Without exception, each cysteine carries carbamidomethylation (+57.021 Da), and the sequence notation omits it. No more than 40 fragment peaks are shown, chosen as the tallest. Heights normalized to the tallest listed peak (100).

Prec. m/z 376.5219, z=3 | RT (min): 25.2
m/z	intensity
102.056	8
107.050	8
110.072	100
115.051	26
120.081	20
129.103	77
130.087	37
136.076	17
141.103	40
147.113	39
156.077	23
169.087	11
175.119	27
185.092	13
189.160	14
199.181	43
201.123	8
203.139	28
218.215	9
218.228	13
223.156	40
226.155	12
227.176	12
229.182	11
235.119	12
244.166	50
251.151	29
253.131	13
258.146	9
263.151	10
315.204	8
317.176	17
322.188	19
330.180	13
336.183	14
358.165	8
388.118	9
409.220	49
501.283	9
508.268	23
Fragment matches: 175.119 y1, 322.188 y2, 409.220 y3, 317.176 y4-H2O(2+), 102.056 immonium E, 120.081 immonium F
Best hit: M[Oxidation]ELSK[GG]SFR, 0.90
PTMs: oxidation on M1 and a diglycine remnant of ubiquitin on K5 | Molecular formula: C47H78N14O16S | Share of listed intensity explained: 15% | Cleavages seen: 3 of 7 | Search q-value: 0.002 | Protein match: C1GALT1-specific chaperone 1 (C1GALT1C1, Q96EU7) | Protein positions: 61-68 | Precursor neutral mass: 1126.544 Da

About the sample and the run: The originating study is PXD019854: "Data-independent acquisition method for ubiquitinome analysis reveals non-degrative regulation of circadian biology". The sample material stems from Homo sapiens. Recorded for this sample: strain: U2OS; material: cells; treatment: MG132 (proteasome inhibitor); dose: 10 µM; time: 4 h; medium: DMEM with 10% fetal bovine serum; extract: diGly (K-ε-GG) antibody enrichment; fraction: pool P1. enzyme=trypsin. Instrument and fragmentation method: Q Exactive, HCD.